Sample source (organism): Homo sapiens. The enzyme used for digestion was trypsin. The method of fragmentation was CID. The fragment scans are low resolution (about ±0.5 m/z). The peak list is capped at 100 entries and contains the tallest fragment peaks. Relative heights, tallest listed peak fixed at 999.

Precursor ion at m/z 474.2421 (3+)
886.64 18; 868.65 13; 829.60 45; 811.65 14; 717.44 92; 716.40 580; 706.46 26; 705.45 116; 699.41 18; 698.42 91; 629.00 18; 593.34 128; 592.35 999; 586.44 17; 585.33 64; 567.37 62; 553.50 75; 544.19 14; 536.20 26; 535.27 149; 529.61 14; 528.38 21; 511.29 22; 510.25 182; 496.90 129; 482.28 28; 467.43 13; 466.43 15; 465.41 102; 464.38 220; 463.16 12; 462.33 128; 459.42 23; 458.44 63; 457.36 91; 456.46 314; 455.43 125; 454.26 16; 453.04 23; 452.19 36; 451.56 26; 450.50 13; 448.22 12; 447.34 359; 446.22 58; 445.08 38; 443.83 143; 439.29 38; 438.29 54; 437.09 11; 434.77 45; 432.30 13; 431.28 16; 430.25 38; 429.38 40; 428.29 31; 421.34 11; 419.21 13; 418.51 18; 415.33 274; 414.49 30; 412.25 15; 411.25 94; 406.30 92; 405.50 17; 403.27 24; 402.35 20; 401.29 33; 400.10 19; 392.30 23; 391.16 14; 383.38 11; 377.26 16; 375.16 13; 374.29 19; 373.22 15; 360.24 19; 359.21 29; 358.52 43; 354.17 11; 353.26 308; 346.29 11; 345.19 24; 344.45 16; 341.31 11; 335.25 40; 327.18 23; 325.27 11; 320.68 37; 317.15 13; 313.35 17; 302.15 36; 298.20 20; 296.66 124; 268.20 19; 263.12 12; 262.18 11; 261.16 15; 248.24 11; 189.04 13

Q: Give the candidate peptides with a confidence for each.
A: {"EWLVGMLGAESTK": "very high"}

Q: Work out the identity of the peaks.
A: [(335.25, "y3"), (464.38, "y4"), (535.27, "y5"), (592.35, "y6"), (296.66, "y6(2+)"), (705.45, "y7"), (353.26, "y7(2+)"), (447.34, "y9(2+)"), (496.90, "y10(2+)"), (553.50, "y11(2+)"), (429.38, "b3"), (528.38, "b4"), (585.33, "b5"), (716.40, "b6"), (829.60, "b7"), (415.33, "b7(2+)"), (443.83, "b8(2+)"), (411.25, "b3-H2O"), (510.25, "b4-H2O"), (567.37, "b5-H2O"), (698.42, "b6-H2O"), (406.30, "b7-H2O(2+)"), (401.29, "a3"), (412.25, "b3-H2O iso1"), (511.29, "b4-H2O iso1"), (536.20, "y5 iso1"), (586.44, "b5 iso1"), (593.34, "y6 iso1"), (699.41, "b6-H2O iso1"), (706.46, "y7 iso1"), (717.44, "b6 iso1")]

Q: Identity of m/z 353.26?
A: The peak at m/z 353.26 belongs to y7(2+), i.e. the last 7 residues (LGAESTK), charge 2+.

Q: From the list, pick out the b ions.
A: b3, b4, b5, b6, b7 and b8.